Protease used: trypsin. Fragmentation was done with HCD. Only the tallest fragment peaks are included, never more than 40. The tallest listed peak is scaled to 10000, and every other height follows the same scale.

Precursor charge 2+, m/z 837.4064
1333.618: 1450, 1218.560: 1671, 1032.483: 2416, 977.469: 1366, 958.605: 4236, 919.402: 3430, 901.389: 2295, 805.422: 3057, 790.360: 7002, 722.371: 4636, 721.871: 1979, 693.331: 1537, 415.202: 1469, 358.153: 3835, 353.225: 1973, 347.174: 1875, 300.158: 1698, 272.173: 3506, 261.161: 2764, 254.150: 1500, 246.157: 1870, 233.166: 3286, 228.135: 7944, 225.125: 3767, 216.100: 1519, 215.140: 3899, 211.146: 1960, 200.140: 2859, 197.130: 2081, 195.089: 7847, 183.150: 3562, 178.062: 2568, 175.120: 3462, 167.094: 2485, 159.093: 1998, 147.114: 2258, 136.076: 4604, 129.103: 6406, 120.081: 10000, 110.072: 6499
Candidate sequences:
* LNLDWIEPDQSSEK [90%]
Mods: none
Elemental formula: C73H112N18O27
Theoretical neutral mass: 1672.7944 Da
Backbone bonds with an ion: 6 of 13
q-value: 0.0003
Neutral mass: 1672.798 Da
Explained peaks:
1333.618: 1450 ?, 1218.560: 1671 y10, 1032.483: 2416 y9, 977.469: 1366 ?, 958.605: 4236 ?, 919.402: 3430 y8, 901.389: 2295 y8-H2O, 805.422: 3057 ?, 790.360: 7002 y7, 722.371: 4636 ?, 721.871: 1979 ?, 693.331: 1537 ?, 415.202: 1469 int. LDW, 358.153: 3835 ?, 353.225: 1973 ?, 347.174: 1875 ?, 300.158: 1698 ?, 272.173: 3506 ?, 261.161: 2764 ?, 254.150: 1500 ?, 246.157: 1870 ?, 233.166: 3286 ?, 228.135: 7944 b2, 225.125: 3767 ?, 216.100: 1519 ?, 215.140: 3899 ?, 211.146: 1960 ?, 200.140: 2859 a2, 197.130: 2081 ?, 195.089: 7847 ?, 183.150: 3562 ?, 178.062: 2568 ?, 175.120: 3462 ?, 167.094: 2485 ?, 159.093: 1998 imm. W, 147.114: 2258 y1, 136.076: 4604 ?, 129.103: 6406 y1-H2O, 120.081: 10000 ?, 110.072: 6499 ?